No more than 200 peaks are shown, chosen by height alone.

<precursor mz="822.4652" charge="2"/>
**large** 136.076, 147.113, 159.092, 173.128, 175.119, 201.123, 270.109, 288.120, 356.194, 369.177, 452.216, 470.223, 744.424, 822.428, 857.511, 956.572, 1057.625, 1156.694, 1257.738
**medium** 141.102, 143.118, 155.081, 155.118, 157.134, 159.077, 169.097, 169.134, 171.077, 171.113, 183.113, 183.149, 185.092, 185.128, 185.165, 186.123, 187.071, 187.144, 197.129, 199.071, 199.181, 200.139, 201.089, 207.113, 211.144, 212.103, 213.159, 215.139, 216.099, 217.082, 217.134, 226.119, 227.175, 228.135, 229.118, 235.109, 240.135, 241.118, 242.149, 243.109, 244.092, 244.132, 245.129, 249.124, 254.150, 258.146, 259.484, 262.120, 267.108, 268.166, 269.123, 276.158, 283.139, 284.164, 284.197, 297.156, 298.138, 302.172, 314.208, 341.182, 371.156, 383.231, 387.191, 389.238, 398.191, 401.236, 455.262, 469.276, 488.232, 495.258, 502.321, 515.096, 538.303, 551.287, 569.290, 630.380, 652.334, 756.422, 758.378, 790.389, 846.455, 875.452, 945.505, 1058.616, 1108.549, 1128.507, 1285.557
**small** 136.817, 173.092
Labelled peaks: y1 at 147.113 | a2 at 159.077 | b2 at 187.071 | y2-H2O at 258.146 | b3-H2O at 270.109 | y2 at 276.158 | b3 at 288.120 | int(TVT) at 302.172 | int(TVI) at 314.208 | int(INQ) at 356.194 | b4-H2O at 369.177 | b4 at 387.191 | y3 at 389.238 | int(TVTV) at 401.236 | int(VINQ) at 455.262 | int(INQL) at 469.276 | b5-H2O at 470.223 | b5 at 488.232 | y4 at 502.321 | b6-H2O at 569.290 | y5 at 630.380 | y6 at 744.424 | y7 at 857.511 | y8 at 956.572 | y9 at 1057.625 | y10 at 1156.694 | y11 at 1257.738
Proposed sequence: ADTVTVTVINQLLEK, 99%
Modifications: none
Chemical formula: C72H126N18O25
Theoretical neutral mass: 1642.9142 Da
Precursor mass error: +1.0 ppm
Bond coverage: 13 of 14
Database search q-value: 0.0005
Neutral mass: 1642.916 Da
Stretches of unproven order: A1-D2

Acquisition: The protein sample was treated with trypsin for digestion. The instrument used was Orbitrap Fusion Lumos.